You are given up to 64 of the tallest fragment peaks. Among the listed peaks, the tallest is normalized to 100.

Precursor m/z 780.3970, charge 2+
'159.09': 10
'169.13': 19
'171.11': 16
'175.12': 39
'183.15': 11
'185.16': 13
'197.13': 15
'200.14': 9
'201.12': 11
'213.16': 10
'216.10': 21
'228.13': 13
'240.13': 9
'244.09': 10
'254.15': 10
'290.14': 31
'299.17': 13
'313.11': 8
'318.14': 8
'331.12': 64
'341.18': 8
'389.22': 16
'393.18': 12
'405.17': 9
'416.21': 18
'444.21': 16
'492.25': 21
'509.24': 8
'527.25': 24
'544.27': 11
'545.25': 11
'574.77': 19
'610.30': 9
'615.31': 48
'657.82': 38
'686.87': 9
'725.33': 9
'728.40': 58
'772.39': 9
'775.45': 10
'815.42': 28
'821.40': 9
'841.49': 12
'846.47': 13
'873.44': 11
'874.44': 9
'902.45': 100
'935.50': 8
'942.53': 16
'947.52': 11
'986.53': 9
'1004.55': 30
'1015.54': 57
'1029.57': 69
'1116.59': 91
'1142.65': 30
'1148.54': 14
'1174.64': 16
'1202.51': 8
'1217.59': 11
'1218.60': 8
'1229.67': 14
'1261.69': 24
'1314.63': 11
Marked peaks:
- y1, 175.12
- internal IS, 201.12
- b3, 216.10
- internal GAD, 244.09
- y2, 290.14
- b4-H2O, 313.11
- b4, 331.12
- y3, 405.17
- a5, 416.21
- b5, 444.21
- b6-H2O, 527.25
- b6, 545.25
- y5, 615.31
- y6, 728.40
- y7, 815.42
- y8, 902.45
- y9, 1015.54
- y10, 1116.59
- y11, 1229.67
Best match: SGADITISSLPIDDR
Conf.: high, 99%
Modified residues: none
Chemical formula: C65H110N18O26
Precursor mass error: -2.8 ppm
Explained intensity: 50%
Bonds covered: 11 of 14
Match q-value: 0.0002
Precursor neutral mass: 1558.779 Da
Order not fixed by the main ion series: S1-A3, P11-I12

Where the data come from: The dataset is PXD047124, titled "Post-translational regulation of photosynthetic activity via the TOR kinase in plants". The biological source of the sample is Nicotiana benthamiana. Sample conditions: material: leaf; treatment: biotin labelling; time: 30 min; extract: streptavidin enrichment of biotinylated proteins. enzyme=trypsin. Acquisition details: instrument Q Exactive, fragmentation HCD.